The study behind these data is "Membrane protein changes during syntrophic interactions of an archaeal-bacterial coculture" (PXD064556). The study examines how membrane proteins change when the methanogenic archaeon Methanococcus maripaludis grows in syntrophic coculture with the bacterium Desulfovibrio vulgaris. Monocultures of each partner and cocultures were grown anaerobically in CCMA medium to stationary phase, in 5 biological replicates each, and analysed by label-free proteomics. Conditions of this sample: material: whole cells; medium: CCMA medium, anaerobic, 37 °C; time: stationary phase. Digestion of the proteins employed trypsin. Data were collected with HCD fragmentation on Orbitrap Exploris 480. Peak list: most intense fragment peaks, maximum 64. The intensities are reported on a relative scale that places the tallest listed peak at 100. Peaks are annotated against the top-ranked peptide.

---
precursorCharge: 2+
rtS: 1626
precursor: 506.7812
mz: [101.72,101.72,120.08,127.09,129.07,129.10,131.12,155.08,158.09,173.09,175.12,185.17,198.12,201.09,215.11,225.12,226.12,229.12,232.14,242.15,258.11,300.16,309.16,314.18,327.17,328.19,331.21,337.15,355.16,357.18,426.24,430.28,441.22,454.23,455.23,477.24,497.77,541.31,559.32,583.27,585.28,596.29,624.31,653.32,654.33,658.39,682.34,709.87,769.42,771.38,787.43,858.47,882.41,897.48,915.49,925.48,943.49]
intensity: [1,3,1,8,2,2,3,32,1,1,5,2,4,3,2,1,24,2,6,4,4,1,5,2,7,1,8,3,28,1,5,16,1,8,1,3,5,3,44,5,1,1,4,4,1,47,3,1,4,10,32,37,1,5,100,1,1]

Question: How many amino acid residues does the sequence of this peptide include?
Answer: 10 residues in total.

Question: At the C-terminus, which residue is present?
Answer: Arginine, written R.

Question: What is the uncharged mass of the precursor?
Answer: The m/z less the proton mass (1.00728), all multiplied by 2, is 1011.548 Da.

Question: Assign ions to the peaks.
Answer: 127.09 a2, 129.07 internal GA, 155.08 b2, 158.09 y1-NH3, 173.09 internal AE-CO, 175.12 y1, 198.12 a3, 201.09 internal AE, 215.11 y2-NH3, 226.12 b3, 229.12 internal EV, 232.14 y2, 258.11 internal GAE, 300.16 internal AEV, 314.18 y3-NH3, 327.17 a4, 328.19 internal VEV, 331.21 y3, 337.15 b4-H2O, 355.16 b4, 357.18 internal GAEV, 426.24 a5, 430.28 y4, 454.23 b5, 497.77 parent-H2O 2+, 541.31 y5-H2O, 559.32 y5, 583.27 b6, 658.39 y6, 682.34 b7, 769.42 y7-H2O, 787.43 y7, 858.47 y8, 897.48 y9-H2O, 915.49 y9

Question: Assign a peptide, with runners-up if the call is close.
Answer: PGAEVEVVGR
Conf.: confident, 99%

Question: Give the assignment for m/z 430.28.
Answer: That peak, m/z 430.28, is y4: the last 4 residues (VVGR), charge 1+.

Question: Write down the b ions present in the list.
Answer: b2, b3, b4, b5, b6 and b7.

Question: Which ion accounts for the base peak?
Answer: The peak at m/z 915.49 belongs to y9, i.e. the last 9 residues (GAEVEVVGR), charge 1+.

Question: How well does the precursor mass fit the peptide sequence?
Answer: A theoretical m/z of 506.7747 puts the error at +12.8 ppm.